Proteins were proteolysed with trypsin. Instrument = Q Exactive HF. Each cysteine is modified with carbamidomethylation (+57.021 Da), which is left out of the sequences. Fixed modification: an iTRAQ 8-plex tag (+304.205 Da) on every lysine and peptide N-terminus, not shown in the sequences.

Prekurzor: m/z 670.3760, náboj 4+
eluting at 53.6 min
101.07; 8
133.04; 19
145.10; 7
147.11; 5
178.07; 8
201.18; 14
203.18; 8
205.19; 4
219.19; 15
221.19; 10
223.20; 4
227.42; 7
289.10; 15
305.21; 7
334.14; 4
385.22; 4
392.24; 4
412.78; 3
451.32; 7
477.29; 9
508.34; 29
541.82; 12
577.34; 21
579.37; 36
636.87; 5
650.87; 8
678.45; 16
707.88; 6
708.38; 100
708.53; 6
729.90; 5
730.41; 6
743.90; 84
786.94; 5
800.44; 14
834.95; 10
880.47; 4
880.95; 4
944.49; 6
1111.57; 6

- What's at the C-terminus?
  Lysine (K).

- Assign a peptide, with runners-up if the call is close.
  SKEEAFDAICQLVAGK (prob. 0.99)

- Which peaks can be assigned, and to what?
  101.07 -> immonium Q, 133.04 -> immonium C(cam), 289.10 -> internal-CQ, 334.14 -> internal-AFD, 392.24 -> b1, 412.78 -> b2++, 451.32 -> y1, 477.29 -> b3++, 508.34 -> y2, 541.82 -> b4++, 577.34 -> b5++, 579.37 -> y3, 650.87 -> b6++, 678.45 -> y4, 708.38 -> b7++, 743.90 -> b8++, 800.44 -> b9++, 880.47 -> b10++, 944.49 -> b11++

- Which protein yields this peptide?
  Tubulin polymerization-promoting protein family member 3 (TPPP3, A0A452FI38), residues 91 to 106.

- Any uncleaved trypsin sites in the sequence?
  The sequence shows 1: after K2.

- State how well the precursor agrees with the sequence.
  We calculate m/z 670.3792, so the error is -4.8 ppm.